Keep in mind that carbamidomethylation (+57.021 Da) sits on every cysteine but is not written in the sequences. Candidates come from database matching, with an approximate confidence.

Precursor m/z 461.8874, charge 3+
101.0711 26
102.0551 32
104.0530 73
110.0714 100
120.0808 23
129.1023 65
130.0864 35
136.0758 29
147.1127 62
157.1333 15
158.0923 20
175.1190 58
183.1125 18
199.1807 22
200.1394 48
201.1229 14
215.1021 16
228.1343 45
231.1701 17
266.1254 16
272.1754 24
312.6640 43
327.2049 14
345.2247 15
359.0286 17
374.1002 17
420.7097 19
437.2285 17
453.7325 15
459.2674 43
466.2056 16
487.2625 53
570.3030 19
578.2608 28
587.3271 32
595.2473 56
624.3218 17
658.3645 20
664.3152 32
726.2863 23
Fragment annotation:
101.0711  immonium Q
102.0551  immonium E
104.0530  immonium M
110.0714  immonium H
158.0923  y1-NH3
175.1190  y1
266.1254  b2
345.2247  y3
459.2674  y4
466.2056  b4
570.3030  y5-NH3
587.3271  y5
595.2473  b5
658.3645  y6
726.2863  b6
Putative peptide: HQEAEMAQNAVR
Confidence in the match: firm, 99%
Lower-ranked matches: none close
Modified residues: none
Error: +3.1 ppm
Protein: Catenin beta-1 (Ctnnb1, Q02248)
Location: 475-486

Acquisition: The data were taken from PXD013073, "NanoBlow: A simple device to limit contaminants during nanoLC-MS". The biological source of the sample is Mus musculus. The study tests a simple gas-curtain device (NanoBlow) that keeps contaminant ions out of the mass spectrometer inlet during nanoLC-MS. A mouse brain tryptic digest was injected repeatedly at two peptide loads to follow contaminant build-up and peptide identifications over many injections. The sample: material: brain tryptic digest; dose: 100 ng peptide injected. The digestion used trypsin. Spectra from Q Exactive, fragmentation method HCD.